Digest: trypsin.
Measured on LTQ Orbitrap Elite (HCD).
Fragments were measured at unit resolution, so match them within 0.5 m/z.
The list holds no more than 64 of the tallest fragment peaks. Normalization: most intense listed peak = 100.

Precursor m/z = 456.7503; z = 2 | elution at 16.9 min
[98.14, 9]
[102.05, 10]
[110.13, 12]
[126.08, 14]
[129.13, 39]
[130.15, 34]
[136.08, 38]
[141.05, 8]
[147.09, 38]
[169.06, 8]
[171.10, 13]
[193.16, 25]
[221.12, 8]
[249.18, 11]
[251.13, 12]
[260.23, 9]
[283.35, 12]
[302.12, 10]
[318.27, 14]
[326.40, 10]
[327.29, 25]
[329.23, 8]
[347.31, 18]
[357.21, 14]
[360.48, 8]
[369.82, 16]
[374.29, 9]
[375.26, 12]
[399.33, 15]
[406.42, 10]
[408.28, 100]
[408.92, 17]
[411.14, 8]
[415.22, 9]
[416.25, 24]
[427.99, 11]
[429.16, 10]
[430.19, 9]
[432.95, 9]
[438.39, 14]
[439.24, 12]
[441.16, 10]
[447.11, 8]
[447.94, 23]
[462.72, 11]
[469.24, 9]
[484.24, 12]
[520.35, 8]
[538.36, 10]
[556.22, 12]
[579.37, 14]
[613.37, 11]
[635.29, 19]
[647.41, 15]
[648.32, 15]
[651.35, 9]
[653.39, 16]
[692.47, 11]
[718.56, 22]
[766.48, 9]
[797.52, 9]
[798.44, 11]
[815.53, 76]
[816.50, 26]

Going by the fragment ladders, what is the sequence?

Precursor m/z 456.7503 at 2+ works out to 911.486 Da neutral mass.

y series, C-terminal residue first, counted from water plus a proton (19.018):
y1 147.09: +128.07 = K/Q
y2 260.23: +113.14 = L/I
y3 347.31: +87.08 = S
y4 484.24: +136.93 = H
y5 647.41: +163.17 = Y
y6 718.56: +71.15 = A
y7 815.53: +96.97 = P
Interval from the last y ion to the full peptide (MH+): 96.96 = P

b ladder from the N-terminus, baseline proton = 1.007:
b? 653.39: +652.38 = a stretch that the mass alone does not identify
b? 766.48: +113.09 = L/I
From the final b ion to the full peptide (MH+, water subtracted): 128.00 = K/Q

The peptide comes out as PPAYHSIK, calculated mass 911.487 Da. The masses do not tell L from I or K from Q, so that choice is not read from the ladders.

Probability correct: 99%
Identified fragments: y1 at 147.09, y2 at 260.23, y3 at 347.31, y4 at 484.24, y5 at 647.41, y6 at 718.56, y7 at 815.53, y7^2 at 408.28, b6 at 653.39, b7 at 766.48, y1-H2O at 129.13, y7-H2O at 797.52, y7-NH3 at 798.44, precursor-H2O^2 at 447.94, immonium H at 110.13, immonium Y at 136.08, y7 13C at 816.50